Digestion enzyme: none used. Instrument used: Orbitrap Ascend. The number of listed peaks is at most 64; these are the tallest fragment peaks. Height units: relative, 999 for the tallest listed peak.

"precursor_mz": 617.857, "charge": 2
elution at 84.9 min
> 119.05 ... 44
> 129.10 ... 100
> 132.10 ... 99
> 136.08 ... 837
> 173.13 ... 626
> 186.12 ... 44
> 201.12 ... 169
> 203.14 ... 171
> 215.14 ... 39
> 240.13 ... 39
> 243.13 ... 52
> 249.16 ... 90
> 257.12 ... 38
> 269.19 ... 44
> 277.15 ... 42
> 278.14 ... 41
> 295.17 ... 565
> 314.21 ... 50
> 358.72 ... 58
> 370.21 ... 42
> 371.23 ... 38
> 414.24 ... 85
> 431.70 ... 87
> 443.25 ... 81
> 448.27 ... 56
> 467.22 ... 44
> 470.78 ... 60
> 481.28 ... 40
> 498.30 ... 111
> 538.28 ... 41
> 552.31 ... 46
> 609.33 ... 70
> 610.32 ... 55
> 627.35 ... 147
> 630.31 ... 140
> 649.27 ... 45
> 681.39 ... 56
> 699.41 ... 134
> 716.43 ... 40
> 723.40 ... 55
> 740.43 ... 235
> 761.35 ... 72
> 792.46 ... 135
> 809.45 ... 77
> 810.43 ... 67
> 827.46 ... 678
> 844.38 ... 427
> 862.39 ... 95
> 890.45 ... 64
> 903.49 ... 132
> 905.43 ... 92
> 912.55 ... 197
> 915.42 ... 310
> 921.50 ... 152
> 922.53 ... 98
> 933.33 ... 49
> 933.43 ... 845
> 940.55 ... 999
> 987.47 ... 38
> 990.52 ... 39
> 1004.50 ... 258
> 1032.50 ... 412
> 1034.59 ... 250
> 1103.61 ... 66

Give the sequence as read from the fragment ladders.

For precursor m/z 617.857 and charge 2+: neutral mass 1233.699 Da.

For the y series, read from the C-terminus and start from water plus a proton (19.018):
y1 132.10: +113.08 = L/I
y2 295.17: +163.07 = Y
y? 792.46: +497.29 = a gap, left open
y? 921.50: +129.04 = E
y? 1034.59: +113.09 = L/I
Last y ion to whole peptide (MH+): 200.12 = a gap that could be L/I + S, or T + V

Stepping through the b ions from the N-terminus, beginning from a proton (1.007):
b2 201.12: +200.11 = a gap that could be L/I + S, or T + V
b3 314.21: +113.09 = L/I
b4 443.25: +129.04 = E
b6 699.41: +256.16 = a gap that could be K + Q
b7 827.46: +128.05 = Q
b8 940.55: +113.09 = L/I
b9 1103.61: +163.06 = Y
What is left from the last b ion to MH+ less water: 113.09 = L/I

Together the steps give (200.11 Da)LE(256.16 Da)QLYL, with each open stretch written as its mass. Mass does not tell L from I, so L stands for either.

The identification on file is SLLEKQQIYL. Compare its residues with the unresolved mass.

- SL: calculated 200.116, observed 200.11
- KQ: calculated 256.154, observed 256.16
Total: 1233.697 Da calculated, 1233.699 Da from the precursor.

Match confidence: very high
Peak assignments:
940.55,b8
136.08,Y immonium
827.46,b7
173.13,a2
295.17,y2
1034.59,y8
912.55,a8
201.12,b2
921.50,y7
792.46,y6
699.41,b6
903.49,y7-H2O
498.30,int. KQQI
132.10,y1
922.53,b8-H2O
414.24,b7²⁺
443.25,b4
809.45,b7-H2O
810.43,b7-NH3
1103.61,b9
470.78,b8²⁺
681.39,b6-H2O
243.13,int. LE
314.21,b3
552.31,b9²⁺
370.21,int. QQI
277.15,y2-H2O
215.14,int. LE-CO
371.23,int. LEK
257.12,int. QQ